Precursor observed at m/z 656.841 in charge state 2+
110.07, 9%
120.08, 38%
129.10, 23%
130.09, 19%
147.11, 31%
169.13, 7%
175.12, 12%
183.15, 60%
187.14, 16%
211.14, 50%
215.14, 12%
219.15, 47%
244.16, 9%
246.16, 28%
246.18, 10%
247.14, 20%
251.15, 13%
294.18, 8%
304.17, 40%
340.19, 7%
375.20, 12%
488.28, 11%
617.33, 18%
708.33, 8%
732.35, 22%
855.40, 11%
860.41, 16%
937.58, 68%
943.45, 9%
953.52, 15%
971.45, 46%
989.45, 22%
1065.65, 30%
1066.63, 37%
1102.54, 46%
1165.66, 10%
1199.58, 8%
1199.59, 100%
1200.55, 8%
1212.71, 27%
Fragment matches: 175.12 y1, 246.16 y2, 375.20 y3, 488.28 y4, 617.33 y5, 732.35 y6, 860.41 y7, 989.45 y8, 1102.54 y9, 1199.59 y10, 211.14 b2, 971.45 y8-H2O, 183.15 a2, 340.19 int. PLT(fo)
Candidate: LPLT(fo)QDEIEAR
Match probability: 90%
Modified residues: formylation on T4; Monoisotopic mass: 1311.6670 Da; Explained intensity: 46%; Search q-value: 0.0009; Protein: Uncharacterized protein (SMACR_01282, A0A8S8ZXI4); Residues: 372-382; Organism: Sordaria macrospora; Neutral mass: 1311.667 Da; Stretches of unproven order: none

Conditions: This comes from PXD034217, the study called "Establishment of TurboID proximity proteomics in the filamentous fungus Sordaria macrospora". The biological source of the sample is Sordaria macrospora. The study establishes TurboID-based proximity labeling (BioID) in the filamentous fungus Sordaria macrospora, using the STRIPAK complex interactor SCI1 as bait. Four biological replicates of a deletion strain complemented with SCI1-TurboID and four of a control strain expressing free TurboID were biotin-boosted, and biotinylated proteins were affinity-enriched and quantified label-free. Proteins were subjected to digestion with trypsin. The spectra were recorded on Q Exactive HF. Fragment m/z values are singly charged equivalents where a charge could be assigned, and as recorded otherwise.